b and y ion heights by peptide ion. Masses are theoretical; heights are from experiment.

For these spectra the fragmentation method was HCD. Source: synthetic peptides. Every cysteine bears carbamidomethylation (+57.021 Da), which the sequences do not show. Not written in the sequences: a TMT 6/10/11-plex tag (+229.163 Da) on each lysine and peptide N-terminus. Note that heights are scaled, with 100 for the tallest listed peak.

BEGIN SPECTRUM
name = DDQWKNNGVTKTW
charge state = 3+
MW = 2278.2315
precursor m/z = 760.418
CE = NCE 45
#m/z | intensidade | atribuição
205.097 | 5 | y1
306.145 | 3 | y2
345.197 | 45 | b1
460.224 | 100 | b2
566.314 | 4 | b5(2+)
588.283 | 34 | b3
623.335 | 4 | b6(2+)
663.403 | 7 | y3
680.357 | 6 | b7(2+)
708.867 | 6 | b8(2+)
758.401 | 1 | b9(2+)
764.450 | 10 | y4
774.362 | 9 | b4
808.925 | 1 | b10(2+)
863.519 | 2 | y5
920.540 | 3 | y6
1034.583 | 2 | y7
1131.620 | 2 | b5
1148.626 | 2 | y8
1245.663 | 1 | b6
1359.706 | 1 | b7
END SPECTRUM

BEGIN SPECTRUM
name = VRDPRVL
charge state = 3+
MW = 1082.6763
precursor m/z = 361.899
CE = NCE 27
#m/z | intensidade | atribuição
132.102 | 3 | y1
231.170 | 1 | y2
242.666 | 1 | y4(2+)
243.174 | 7 | b2(2+)
300.687 | 100 | b3(2+)
329.239 | 3 | b1
387.271 | 1 | y3
484.324 | 54 | y4
600.367 | 2 | b3
END SPECTRUM

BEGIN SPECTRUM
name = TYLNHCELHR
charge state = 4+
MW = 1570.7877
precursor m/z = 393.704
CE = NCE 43
#m/z | intensidade | atribuição
156.593 | 10 | y2(2+)
175.119 | 73 | y1
213.135 | 2 | y3(2+)
312.178 | 42 | y2
331.218 | 100 | b1
425.262 | 17 | y3
426.201 | 3 | y6(2+)
429.737 | 5 | b5(2+)
494.281 | 42 | b2
554.305 | 11 | y4
607.365 | 9 | b3
714.335 | 16 | y5
721.408 | 11 | b4
END SPECTRUM

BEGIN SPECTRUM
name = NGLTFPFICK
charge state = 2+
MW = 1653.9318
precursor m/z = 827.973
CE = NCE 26
#m/z | intensidade | atribuição
344.213 | 13 | b1
376.276 | 54 | y1
401.235 | 14 | b2
514.319 | 42 | b3
536.306 | 30 | y2
615.366 | 34 | b4
649.390 | 16 | y3
762.435 | 79 | b5
893.512 | 100 | y5
1006.556 | 13 | b7
1040.580 | 29 | y6
1119.640 | 17 | b8
1141.628 | 30 | y7
1254.712 | 11 | y8
1311.733 | 36 | y9
END SPECTRUM

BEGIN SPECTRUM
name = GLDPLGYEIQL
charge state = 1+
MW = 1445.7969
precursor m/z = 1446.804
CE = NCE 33
#m/z | intensidade | atribuição
287.192 | 4 | b1
400.276 | 7 | b2
515.303 | 100 | b3
612.355 | 4 | b4
725.440 | 11 | b5
782.461 | 10 | b6
932.509 | 3 | y8
945.524 | 8 | b7
1074.567 | 18 | b8
1187.651 | 7 | b9
1315.710 | 5 | b10
END SPECTRUM

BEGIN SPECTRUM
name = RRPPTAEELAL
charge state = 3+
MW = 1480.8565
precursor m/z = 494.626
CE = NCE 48
#m/z | intensidade | atribuição
132.102 | 100 | y1
193.639 | 2 | b1(2+)
203.139 | 24 | y2
271.690 | 1 | b2(2+)
368.743 | 2 | b4(2+)
386.271 | 9 | b1
419.266 | 10 | b5(2+)
454.785 | 19 | b6(2+)
519.306 | 83 | b7(2+)
542.372 | 10 | b2
583.828 | 65 | b8(2+)
640.370 | 4 | b9(2+)
908.563 | 1 | b6
1037.605 | 3 | b7
1166.648 | 2 | b8
END SPECTRUM

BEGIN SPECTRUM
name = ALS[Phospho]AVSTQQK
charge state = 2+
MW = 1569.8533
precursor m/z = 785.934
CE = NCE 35
#m/z | intensidade | atribuição
301.207 | 100 | b1
376.276 | 64 | y1
414.291 | 53 | b2
504.334 | 33 | y2
632.393 | 22 | y3
733.441 | 19 | y4
751.395 | 6 | b5
820.473 | 44 | y5
919.541 | 11 | y6
990.578 | 16 | y7
END SPECTRUM

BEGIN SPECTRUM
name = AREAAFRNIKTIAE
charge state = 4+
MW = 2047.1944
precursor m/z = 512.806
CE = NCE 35
#m/z | intensidade | atribuição
148.060 | 100 | y1
219.098 | 100 | y2
229.158 | 88 | b2(2+)
293.679 | 51 | b3(2+)
301.207 | 9 | b1
329.198 | 11 | b4(2+)
332.182 | 5 | y3
344.536 | 34 | b7(3+)
364.716 | 10 | b5(2+)
382.551 | 14 | b8(3+)
420.245 | 4 | b9(3+)
438.250 | 15 | b6(2+)
488.291 | 2 | y11(3+)
516.301 | 6 | b7(2+)
531.305 | 5 | y12(3+)
539.331 | 4 | b10(3+)
573.014 | 11 | b11(3+)
583.339 | 9 | y13(3+)
587.361 | 8 | y8(2+)
610.709 | 11 | b12(3+)
696.414 | 10 | y10(2+)
731.933 | 20 | y11(2+)
790.487 | 5 | y5
796.454 | 15 | y12(2+)
903.571 | 2 | y6
END SPECTRUM

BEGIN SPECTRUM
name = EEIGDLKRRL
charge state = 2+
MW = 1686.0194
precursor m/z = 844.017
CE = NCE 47
#m/z | intensidade | atribuição
288.203 | 26 | y2
359.213 | 85 | b1
444.304 | 3 | y3
457.827 | 9 | y5(2+)
488.255 | 100 | b2
601.339 | 16 | b3
622.369 | 3 | b7(2+)
658.361 | 11 | b4
664.914 | 2 | y9(2+)
700.419 | 6 | b8(2+)
773.388 | 65 | b5
778.470 | 3 | b9(2+)
801.562 | 5 | y4
886.472 | 8 | b6
914.646 | 11 | y5
END SPECTRUM

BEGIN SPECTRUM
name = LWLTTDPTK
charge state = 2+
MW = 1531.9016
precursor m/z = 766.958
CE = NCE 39
#m/z | intensidade | atribuição
343.254 | 62 | b1
376.276 | 26 | y1
477.323 | 7 | y2
529.334 | 32 | b2
574.376 | 100 | y3
642.418 | 13 | b3
689.403 | 4 | y4
743.465 | 6 | b4
790.451 | 3 | y5
844.513 | 2 | b5
891.498 | 6 | y6
959.540 | 16 | b6
1004.583 | 3 | y7
1190.662 | 2 | y8
END SPECTRUM

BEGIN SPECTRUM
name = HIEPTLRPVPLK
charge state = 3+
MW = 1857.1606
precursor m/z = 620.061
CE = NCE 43
#m/z | intensidade | atribuição
184.118 | 2 | b1(2+)
293.710 | 6 | y3(2+)
305.182 | 4 | b3(2+)
353.708 | 9 | b4(2+)
367.229 | 72 | b1
376.276 | 51 | y1
480.313 | 32 | b2
489.360 | 13 | y2
526.363 | 3 | y7(2+)
538.824 | 11 | b7(2+)
586.413 | 100 | y3
609.356 | 53 | b3
625.413 | 38 | y9(2+)
636.885 | 3 | b9(2+)
685.481 | 6 | y4
689.935 | 6 | y10(2+)
746.477 | 18 | y11(2+)
782.534 | 24 | y5
807.456 | 10 | b5
920.540 | 6 | b6
1249.819 | 11 | y9
1378.862 | 5 | y10
1491.946 | 4 | y11
END SPECTRUM

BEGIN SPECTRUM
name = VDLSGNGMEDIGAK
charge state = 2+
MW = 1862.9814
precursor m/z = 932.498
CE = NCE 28
#m/z | intensidade | atribuição
329.239 | 41 | b1
376.276 | 45 | y1
444.266 | 100 | b2
447.313 | 11 | y2
504.334 | 51 | y3
557.350 | 28 | b3
617.418 | 97 | y4
644.382 | 19 | b4
701.403 | 10 | b5
732.445 | 23 | y5
815.446 | 13 | b6
861.488 | 13 | y6
872.468 | 10 | b7
992.528 | 5 | y7
1003.508 | 10 | b8
1049.550 | 10 | y8
1132.551 | 8 | b9
1163.593 | 3 | y9
1220.614 | 11 | y10
1247.578 | 44 | b10
1307.646 | 12 | y11
1360.662 | 10 | b11
1420.730 | 20 | y12
1488.720 | 5 | b13
1535.757 | 9 | y13
END SPECTRUM

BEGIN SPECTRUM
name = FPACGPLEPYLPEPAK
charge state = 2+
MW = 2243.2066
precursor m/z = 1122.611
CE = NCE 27
#m/z | intensidade | atribuição
376.276 | 26 | y1
377.239 | 70 | b1
447.313 | 2 | y2
474.291 | 2 | b2
544.366 | 100 | y3
673.408 | 3 | y4
705.359 | 16 | b4
762.381 | 14 | b5
770.461 | 96 | y5
850.450 | 1 | y13(2+)
883.545 | 12 | y6
934.495 | 46 | y15(2+)
972.517 | 8 | b7
1101.560 | 58 | b8
1143.661 | 52 | y8
1272.704 | 4 | y9
1361.676 | 6 | b10
1474.760 | 16 | b11
1482.841 | 3 | y11
1539.862 | 3 | y12
1700.856 | 7 | b13
1868.945 | 3 | b15
END SPECTRUM